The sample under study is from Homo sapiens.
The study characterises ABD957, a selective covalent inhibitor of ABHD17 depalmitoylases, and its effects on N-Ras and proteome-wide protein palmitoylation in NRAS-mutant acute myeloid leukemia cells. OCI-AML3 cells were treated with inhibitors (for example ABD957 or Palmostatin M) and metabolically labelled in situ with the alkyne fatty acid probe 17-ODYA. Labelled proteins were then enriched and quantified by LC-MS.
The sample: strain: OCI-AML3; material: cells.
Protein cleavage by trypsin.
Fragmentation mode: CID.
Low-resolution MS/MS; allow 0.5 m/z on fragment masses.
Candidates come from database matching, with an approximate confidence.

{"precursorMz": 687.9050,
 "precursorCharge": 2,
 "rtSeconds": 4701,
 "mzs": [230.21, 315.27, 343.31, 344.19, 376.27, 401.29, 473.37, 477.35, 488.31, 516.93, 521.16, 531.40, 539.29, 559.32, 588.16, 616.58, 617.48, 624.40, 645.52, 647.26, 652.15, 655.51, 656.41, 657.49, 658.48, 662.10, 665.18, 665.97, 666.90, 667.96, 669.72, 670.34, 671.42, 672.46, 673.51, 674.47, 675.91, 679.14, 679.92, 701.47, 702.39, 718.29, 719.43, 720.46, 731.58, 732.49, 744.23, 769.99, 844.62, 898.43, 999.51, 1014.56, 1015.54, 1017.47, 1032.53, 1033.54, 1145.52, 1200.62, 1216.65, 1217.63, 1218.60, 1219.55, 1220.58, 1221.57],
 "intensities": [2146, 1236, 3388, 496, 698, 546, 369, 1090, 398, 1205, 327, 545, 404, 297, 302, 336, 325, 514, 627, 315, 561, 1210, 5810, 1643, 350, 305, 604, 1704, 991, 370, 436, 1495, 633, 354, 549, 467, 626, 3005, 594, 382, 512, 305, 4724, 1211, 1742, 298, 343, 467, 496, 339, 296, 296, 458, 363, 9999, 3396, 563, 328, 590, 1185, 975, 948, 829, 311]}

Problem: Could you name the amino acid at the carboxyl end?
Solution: Lysine, written K.

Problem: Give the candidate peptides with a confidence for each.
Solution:
1) [TMT6plex]-LPTDNQTK[TMT6plex] (highly likely)

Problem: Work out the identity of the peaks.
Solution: 315.27 a1 | 343.31 b1 | 376.27 y1 | 477.35 y2 | 516.93 y7^2 | 656.41 b4 | 657.49 b4 iso1 | 679.14 p-H2O^2 | 701.47 y4-H2O | 702.39 y4-NH3 | 719.43 y4 | 720.46 y4 iso1 | 898.43 b6 | 999.51 b7 | 1014.56 y7-H2O | 1015.54 y7-NH3 | 1032.53 y7 | 1033.54 y7 iso1

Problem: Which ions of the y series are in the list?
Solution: y1, y2, y4 and y7.

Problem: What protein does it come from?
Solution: Putative neutrophil cytosol factor 1B (NCF1B, A6NI72), residues 128 to 135; it is shared, with other genes numbering 2.